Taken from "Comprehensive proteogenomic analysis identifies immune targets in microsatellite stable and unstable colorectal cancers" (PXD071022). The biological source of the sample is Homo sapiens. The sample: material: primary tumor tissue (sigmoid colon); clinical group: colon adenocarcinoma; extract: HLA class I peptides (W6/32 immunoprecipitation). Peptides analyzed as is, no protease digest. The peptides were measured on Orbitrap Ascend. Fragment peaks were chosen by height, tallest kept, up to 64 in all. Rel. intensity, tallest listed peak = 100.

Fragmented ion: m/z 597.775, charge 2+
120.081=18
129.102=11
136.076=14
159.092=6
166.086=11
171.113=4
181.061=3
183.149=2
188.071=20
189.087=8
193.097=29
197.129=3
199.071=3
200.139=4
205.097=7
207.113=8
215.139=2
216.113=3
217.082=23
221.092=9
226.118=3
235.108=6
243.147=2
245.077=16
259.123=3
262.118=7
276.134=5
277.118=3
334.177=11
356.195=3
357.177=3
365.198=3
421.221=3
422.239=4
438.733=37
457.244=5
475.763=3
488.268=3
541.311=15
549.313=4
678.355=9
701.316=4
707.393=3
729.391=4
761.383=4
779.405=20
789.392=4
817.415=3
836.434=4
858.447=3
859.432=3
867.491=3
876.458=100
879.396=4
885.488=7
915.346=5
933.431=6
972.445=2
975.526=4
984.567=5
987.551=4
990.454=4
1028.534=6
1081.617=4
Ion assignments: {"y1": 205.097, "y2": 262.118, "b6": 761.383, "b8": 933.431, "b9": 990.454, "b9-H2O": 972.445, "immonium F": 120.081, "immonium W": 159.092}
What it could be:
1. KEQFLDGDGW, 90%
Elemental formula: C54H75N13O18
Monoisotopic mass: 1193.5353 Da
Bonds covered: 3 of 9
Protein's organism: Homo sapiens
Precursor neutral mass: 1193.535 Da
Likely co-fragmented peptide: GYVPTENLRF (2+), giving y1 166.086, b2 221.092, y4 549.313, y5 678.355, y6 779.405, y7 876.458, y8 975.526